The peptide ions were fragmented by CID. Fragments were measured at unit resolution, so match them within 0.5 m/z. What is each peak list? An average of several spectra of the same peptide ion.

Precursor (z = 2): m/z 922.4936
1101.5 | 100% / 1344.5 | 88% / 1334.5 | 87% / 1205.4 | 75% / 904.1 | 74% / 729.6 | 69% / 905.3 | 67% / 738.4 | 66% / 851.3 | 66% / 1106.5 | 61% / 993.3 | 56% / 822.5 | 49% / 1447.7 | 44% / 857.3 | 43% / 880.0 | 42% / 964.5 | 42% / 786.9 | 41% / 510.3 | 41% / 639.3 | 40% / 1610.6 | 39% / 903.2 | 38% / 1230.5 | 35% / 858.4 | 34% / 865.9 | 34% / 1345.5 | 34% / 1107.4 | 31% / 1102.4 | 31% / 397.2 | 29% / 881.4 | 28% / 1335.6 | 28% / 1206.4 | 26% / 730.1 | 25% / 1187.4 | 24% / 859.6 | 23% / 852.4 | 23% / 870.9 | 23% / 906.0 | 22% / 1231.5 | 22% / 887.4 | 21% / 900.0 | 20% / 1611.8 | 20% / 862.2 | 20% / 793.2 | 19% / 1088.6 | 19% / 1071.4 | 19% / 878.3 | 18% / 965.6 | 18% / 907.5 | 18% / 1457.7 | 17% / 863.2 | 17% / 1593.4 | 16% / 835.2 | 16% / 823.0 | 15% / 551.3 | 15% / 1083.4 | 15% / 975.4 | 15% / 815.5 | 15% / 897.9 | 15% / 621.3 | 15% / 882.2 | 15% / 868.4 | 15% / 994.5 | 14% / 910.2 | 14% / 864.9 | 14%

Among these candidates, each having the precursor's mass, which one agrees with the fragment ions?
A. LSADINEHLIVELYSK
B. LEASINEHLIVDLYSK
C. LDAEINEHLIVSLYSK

Answer: A (LSADINEHLIVELYSK).

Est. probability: 0.99
Marked peaks: 397.2 -> y3, 510.3 -> y4, 551.3 -> y9(2+), 621.3 -> y5-H2O, 639.3 -> y5, 729.6 -> y12(2+), 738.4 -> y6, 786.9 -> y13(2+), 822.5 -> y14(2+), 851.3 -> y7, 852.4 -> y7 iso1, 862.2 -> b8-H2O, 865.9 -> y15(2+), 964.5 -> y8, 965.6 -> y8 iso1, 975.4 -> b9-H2O, 993.3 -> b9, 1083.4 -> y9-H2O, 1101.5 -> y9, 1102.4 -> y9 iso1, 1106.5 -> b10, 1107.4 -> b10 iso1, 1187.4 -> b11-H2O, 1205.4 -> b11, 1206.4 -> b11 iso1, 1230.5 -> y10, 1231.5 -> y10 iso1, 1334.5 -> b12, 1335.6 -> b12 iso1, 1344.5 -> y11, 1345.5 -> y11 iso1, 1447.7 -> b13, 1457.7 -> y12, 1610.6 -> b14